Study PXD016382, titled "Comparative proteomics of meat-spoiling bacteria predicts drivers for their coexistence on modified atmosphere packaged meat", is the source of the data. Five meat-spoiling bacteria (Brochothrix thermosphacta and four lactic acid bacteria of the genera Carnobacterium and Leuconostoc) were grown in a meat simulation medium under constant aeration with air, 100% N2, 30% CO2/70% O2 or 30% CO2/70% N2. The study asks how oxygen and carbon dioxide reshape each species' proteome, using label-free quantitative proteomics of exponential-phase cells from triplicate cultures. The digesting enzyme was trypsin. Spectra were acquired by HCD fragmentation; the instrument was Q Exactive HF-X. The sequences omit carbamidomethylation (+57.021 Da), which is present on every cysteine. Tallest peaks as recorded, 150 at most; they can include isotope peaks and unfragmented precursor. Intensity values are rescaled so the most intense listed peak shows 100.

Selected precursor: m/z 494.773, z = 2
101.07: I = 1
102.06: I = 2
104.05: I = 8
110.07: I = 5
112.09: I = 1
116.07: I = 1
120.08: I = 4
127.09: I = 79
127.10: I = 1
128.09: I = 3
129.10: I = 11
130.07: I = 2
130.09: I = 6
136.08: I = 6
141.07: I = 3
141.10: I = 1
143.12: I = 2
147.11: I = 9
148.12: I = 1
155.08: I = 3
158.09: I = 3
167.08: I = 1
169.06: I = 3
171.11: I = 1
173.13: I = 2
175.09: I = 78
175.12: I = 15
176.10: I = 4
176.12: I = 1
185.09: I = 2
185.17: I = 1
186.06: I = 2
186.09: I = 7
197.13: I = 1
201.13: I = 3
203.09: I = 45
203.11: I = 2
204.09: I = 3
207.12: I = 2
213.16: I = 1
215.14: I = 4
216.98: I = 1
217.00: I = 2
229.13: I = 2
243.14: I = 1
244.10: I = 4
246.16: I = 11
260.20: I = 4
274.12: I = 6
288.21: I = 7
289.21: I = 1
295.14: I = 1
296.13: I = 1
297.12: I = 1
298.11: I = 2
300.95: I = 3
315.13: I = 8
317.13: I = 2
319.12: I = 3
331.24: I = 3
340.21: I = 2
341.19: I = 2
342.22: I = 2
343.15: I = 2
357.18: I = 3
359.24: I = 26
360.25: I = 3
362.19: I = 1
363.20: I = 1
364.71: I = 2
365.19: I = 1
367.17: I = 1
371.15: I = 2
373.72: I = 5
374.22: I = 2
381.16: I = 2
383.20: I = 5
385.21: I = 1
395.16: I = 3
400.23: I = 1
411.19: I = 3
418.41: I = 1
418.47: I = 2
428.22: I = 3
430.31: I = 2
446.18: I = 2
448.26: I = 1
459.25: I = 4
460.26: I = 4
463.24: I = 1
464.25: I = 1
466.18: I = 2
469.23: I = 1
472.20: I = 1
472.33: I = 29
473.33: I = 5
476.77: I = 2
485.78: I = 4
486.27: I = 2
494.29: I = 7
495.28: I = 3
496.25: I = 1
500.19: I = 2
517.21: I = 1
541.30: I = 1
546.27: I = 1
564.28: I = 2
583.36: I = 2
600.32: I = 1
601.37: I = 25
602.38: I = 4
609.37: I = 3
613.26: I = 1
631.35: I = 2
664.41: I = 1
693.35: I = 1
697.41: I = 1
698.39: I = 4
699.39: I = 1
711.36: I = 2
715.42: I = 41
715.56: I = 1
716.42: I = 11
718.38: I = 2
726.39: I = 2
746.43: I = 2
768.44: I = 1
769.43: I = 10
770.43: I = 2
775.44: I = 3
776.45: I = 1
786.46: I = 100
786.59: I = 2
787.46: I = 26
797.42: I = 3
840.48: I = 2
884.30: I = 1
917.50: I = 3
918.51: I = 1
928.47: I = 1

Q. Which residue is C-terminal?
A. R = arginine.

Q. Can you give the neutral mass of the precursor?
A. Take the m/z, subtract 1.00728, multiply what remains by 2, and you get 987.531 Da.

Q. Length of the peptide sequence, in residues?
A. It contains 9 residues.

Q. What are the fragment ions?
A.
175.12  y1+
246.16  y2+
359.24  y3+
472.33  y4+
601.37  y5+
715.42  y6+
786.46  y7+
917.50  y8+
459.25  y8++
203.09  b2+
274.12  b3+
517.21  b5+
158.09  y1-NH3+
229.13  y2-NH3+
342.22  y3-NH3+
583.36  y5-H2O+
697.41  y6-H2O+
698.39  y6-NH3+
768.44  y7-H2O+
769.43  y7-NH3+
385.21  y7-NH3++
371.15  b4-NH3+
500.19  b5-NH3+
175.09  a2+
186.09  AN internal
215.14  EI-CO internal
243.14  EI internal
244.10  NE internal
297.12  ANE-H2O internal
315.13  ANE internal
317.13  MAN internal
357.18  NEI internal
428.22  ANEI internal
446.18  MANE internal
102.06  Imm-E
104.05  Imm-M
112.09  Imm-R-NH3
176.10  a2+ iso1
176.12  y1+ iso1
204.09  b2+ iso1
360.25  y3+ iso1
473.33  y4+ iso1
602.38  y5+ iso1
699.39  y6-NH3+ iso1
716.42  y6+ iso1
770.43  y7-NH3+ iso1
787.46  y7+ iso1

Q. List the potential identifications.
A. AMANEIIAR (confidence 0.99)

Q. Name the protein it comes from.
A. CamS family sex pheromone protein (RAK27_08380, A0AAW9K4Q2, Carnobacterium maltaromaticum), residues 208 to 216.

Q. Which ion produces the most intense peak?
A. It is y7+ at m/z 786.46: the last 7 residues (ANEIIAR), charge 1+.

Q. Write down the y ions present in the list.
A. y1, y2, y3, y4, y5, y6, y7 and y8.